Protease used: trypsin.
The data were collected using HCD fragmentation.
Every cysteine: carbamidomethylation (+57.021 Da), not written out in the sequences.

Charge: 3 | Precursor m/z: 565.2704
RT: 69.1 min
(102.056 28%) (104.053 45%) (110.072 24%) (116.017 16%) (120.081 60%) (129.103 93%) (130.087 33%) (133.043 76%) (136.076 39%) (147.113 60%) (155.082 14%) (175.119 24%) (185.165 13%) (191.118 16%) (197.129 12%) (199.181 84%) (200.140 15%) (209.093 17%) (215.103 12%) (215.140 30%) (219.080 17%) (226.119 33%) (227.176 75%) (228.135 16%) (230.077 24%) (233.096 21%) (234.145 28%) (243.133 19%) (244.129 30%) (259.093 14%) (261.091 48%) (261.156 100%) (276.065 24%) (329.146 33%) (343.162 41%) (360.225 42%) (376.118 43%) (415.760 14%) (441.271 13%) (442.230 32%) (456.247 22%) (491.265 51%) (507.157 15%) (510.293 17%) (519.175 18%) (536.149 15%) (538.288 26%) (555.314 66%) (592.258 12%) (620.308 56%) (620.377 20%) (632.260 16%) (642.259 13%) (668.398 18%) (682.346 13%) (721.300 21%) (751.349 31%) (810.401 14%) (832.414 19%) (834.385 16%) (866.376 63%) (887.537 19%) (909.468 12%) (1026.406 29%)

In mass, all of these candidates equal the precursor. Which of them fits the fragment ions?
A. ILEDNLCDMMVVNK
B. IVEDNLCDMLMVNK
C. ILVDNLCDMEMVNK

The peptide is ILVDNLCDMEMVNK (C). Matched b and y ions: 4 for A, 4 for B and 12 for C.

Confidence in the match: near certain
Fragment annotation:
102.06: immonium E
104.05: immonium M
129.10: y1-18
130.09: y1-17
133.04: immonium C(cam)
147.11: y1
199.18: a2
200.14: int(NL-28)
215.10: int(VD)
227.18: b2
228.14: int(NL)
230.08: int(DN)
233.10: int(ME-28)
244.13: y2-17
261.09: int(ME)
261.16: y2
276.07: int(CD)
329.15: int(VDN)
343.16: int(DNL)
360.23: y3
376.12: int(DME)
441.27: b4
442.23: int(LVDN)
491.27: y4
507.16: int(DMEM)
536.15: int(CDME)
538.29: b5-17
555.31: b5
620.31: y5
668.40: b6
751.35: y6
866.38: y7
1026.41: y8